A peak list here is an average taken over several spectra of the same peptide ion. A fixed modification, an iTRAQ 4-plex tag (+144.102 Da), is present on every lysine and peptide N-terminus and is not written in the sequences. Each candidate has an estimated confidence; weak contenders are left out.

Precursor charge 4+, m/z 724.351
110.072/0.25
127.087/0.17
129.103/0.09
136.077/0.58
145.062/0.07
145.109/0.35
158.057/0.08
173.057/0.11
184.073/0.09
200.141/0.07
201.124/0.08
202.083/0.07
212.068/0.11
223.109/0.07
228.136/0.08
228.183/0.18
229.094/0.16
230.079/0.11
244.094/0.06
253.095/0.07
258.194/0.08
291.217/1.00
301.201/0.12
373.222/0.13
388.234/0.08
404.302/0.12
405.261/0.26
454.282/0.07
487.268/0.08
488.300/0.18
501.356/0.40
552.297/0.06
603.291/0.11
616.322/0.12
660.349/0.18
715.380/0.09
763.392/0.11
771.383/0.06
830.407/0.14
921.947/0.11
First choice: LDNDLDSYFKNNDVTQGDM(ox)NK
Reliability: fairly confident, 90%
Formula: C114[13C]9H192N31[15N]3O44S
Explained intensity: 64%
Bonds covered: 9 of 20
Explained peaks: {"imm Y": 136.08, "internal-GD-CO": 145.06, "whole tag": 145.11, "internal-GD": 173.06, "internal-VT": 201.12, "internal-DN-CO": 202.08, "internal-NN": 229.09, "internal-DN": 230.08, "b1": 258.19, "y1": 291.22, "b2": 373.22, "y2-NH3": 388.23, "y2": 405.26, "b3": 487.27, "y3-CH4SO": 488.30, "y3": 552.30, "internal-KNND": 616.32, "y5-CH4SO": 660.35, "b5": 715.38, "b6": 830.41, "b13++": 921.95}

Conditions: The sample was obtained from Plasmodium falciparum. MS2 fragmentation method: HCD.